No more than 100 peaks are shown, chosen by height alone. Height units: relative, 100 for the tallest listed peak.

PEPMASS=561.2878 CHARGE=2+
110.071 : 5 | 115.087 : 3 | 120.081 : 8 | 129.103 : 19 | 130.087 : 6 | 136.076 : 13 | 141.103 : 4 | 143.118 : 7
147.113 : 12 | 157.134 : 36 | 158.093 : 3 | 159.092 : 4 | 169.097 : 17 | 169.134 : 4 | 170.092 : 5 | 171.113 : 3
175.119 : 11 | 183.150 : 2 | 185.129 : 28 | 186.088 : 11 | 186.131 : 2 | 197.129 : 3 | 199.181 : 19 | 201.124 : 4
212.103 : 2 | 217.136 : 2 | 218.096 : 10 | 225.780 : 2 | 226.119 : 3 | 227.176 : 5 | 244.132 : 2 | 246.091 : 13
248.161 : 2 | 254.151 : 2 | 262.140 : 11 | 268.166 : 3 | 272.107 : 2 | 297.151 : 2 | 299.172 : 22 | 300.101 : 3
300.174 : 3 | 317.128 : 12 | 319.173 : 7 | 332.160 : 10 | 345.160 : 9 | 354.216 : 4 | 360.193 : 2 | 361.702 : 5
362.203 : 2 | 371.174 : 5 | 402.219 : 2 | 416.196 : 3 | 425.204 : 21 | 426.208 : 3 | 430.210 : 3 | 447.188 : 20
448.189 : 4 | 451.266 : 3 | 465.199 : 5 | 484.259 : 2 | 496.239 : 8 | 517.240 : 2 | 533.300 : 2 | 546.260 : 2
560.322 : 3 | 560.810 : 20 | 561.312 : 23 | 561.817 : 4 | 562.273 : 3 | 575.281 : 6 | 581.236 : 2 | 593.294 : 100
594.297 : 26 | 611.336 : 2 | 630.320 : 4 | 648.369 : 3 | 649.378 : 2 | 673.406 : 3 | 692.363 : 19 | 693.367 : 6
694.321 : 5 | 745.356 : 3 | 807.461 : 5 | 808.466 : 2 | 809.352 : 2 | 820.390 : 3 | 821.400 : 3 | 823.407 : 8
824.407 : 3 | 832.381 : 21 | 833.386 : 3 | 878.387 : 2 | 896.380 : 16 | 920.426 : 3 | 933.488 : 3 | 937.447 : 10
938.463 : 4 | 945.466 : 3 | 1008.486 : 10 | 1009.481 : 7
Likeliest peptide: IANMVPAYDK - 0.99
PTMs: none | Calculated monoisotopic mass: 1120.5587 Da | Precursor error: +2.1 ppm | Matched intensity: 65% | Bonds covered: 9 of 9 | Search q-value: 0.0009 | Specificity: one end was not made by the enzyme | Order taken from the database: none
Ion assignments:
y1: 147.11
y2: 262.14
y3: 425.20
y4: 496.24
y5: 593.29
y5^2: 297.15
y6: 692.36
y7: 823.41
y8: 937.45
y9: 1008.49
b2: 185.13
b3: 299.17
b4: 430.21
y1-H2O: 129.10
y1-NH3: 130.09
y2-H2O: 244.13
y5-H2O: 575.28
y8-NH3: 920.43
a2: 157.13
a4: 402.22
int(PA-CO): 141.10
int(AN-CO): 158.09
int(PA): 169.10
int(VP-CO): 169.13
int(AN): 186.09
int(VP): 197.13
int(NM-CO): 218.10
int(NM): 246.09
int(VPA): 268.17
int(ANM): 317.13
int(PAY): 332.16
int(NMV): 345.16
int(ANMV): 416.20
int(PAYD): 447.19
imm. Y: 136.08
b2 M+1: 186.13
b3 M+1: 300.17
y3 M+1: 426.21
int(PAYD) M+1: 448.19
y5 M+1: 594.30
y6 M+1: 693.37
y7 M+1: 824.41
y9 M+1: 1009.48

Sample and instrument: The protein sample was treated with trypsin for digestion. Fragmentation method: HCD.